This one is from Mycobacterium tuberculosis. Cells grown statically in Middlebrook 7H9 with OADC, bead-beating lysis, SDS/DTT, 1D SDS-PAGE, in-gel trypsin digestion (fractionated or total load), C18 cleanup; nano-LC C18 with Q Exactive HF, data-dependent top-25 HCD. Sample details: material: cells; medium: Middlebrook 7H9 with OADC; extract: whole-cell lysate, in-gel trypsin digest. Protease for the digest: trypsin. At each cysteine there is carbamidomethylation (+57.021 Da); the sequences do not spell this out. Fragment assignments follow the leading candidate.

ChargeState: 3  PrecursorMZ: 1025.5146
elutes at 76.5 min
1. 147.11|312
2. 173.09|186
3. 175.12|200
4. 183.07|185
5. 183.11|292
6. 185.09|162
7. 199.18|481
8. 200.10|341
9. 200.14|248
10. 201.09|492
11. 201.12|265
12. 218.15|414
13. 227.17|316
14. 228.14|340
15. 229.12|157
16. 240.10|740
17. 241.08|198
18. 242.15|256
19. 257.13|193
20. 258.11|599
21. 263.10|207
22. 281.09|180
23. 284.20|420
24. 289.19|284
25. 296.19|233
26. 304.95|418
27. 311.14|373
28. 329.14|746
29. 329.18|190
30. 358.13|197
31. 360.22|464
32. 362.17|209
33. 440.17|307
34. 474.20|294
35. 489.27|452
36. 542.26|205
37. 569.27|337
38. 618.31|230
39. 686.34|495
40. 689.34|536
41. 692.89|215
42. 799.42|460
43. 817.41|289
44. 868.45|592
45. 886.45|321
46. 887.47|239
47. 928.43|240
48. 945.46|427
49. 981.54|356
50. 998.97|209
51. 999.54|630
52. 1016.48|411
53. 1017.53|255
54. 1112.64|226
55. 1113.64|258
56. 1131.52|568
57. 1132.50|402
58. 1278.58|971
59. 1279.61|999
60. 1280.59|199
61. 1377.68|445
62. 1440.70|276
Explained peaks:
- 147.11: y1+
- 218.15: y2+
- 289.19: y3+
- 360.22: y4+
- 489.27: y5+
- 618.31: y6+
- 689.34: y7+
- 817.41: y8+
- 945.46: y9+
- 1016.48: y10+
- 1131.52: y11+
- 1278.58: y12+
- 1377.68: y13+
- 227.17: b2+
- 284.20: b3+
- 686.34: b7+
- 999.54: b10+
- 1112.64: b11+
- 200.14: y2-H2O+
- 201.12: y2-NH3+
- 928.43: y9-NH3+
- 569.27: b6-H2O+
- 868.45: b9-H2O+
- 981.54: b10-H2O+
- 199.18: a2+
- 173.09: int. AE-CO
- 183.07: int. AE-H2O
- 200.10: int. QA
- 201.09: int. AE
- 228.14: int. QV
- 240.10: int. EQ-H2O
- 257.13: int. QQ
- 258.11: int. EQ
- 263.10: int. FD
- 311.14: int. EQA-H2O
- 329.14: int. EQA
- 1113.64: b11+ M+1
Best match: ILGMGDVLSLIEQAEQVFDAQQAEEAAAK, probability 99%
Modified residues: none; Elemental formula: C133H216N34O47S; Calculated monoisotopic mass: 3073.5278 Da; Intensity explained: 68%; Bond coverage: 18 of 28; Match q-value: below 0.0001; Source protein: Signal recognition particle protein (ffh, P9WGD7); Position in protein: 300-328; Stretches of unproven order: M4-V7, L8-L10, E12-Q16